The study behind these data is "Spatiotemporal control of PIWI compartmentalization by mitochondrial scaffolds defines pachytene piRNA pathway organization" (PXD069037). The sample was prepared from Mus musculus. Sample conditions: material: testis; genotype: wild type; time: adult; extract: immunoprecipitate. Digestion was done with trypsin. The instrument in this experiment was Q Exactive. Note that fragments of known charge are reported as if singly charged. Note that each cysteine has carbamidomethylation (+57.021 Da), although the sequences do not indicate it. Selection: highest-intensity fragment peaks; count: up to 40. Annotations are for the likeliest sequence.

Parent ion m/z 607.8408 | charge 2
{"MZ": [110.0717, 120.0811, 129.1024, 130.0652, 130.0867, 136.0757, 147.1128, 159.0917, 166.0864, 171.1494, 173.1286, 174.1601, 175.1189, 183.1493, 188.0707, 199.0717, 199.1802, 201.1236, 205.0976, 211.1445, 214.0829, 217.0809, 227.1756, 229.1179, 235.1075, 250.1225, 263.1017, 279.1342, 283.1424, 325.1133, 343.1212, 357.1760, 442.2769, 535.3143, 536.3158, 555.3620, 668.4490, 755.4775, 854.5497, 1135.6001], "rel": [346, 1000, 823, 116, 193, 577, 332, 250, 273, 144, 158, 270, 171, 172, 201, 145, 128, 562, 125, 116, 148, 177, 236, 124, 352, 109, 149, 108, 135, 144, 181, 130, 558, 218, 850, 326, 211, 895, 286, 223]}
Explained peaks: 175.12 = y1, 214.08 = b3-18, 343.12 = b4-18, 442.28 = y4, 555.36 = y5, 668.45 = y6, 755.48 = y7, 854.55 = y8
Proposed sequence: GSSEVSLLPLGR
Probability correct: 99%
Modifications: none
Matched intensity: 24%
Bonds covered: 6 of 11
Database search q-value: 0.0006
Protein match: Piwi-like protein 2 (Piwil2, Q8CDG1)
Organism: Mus musculus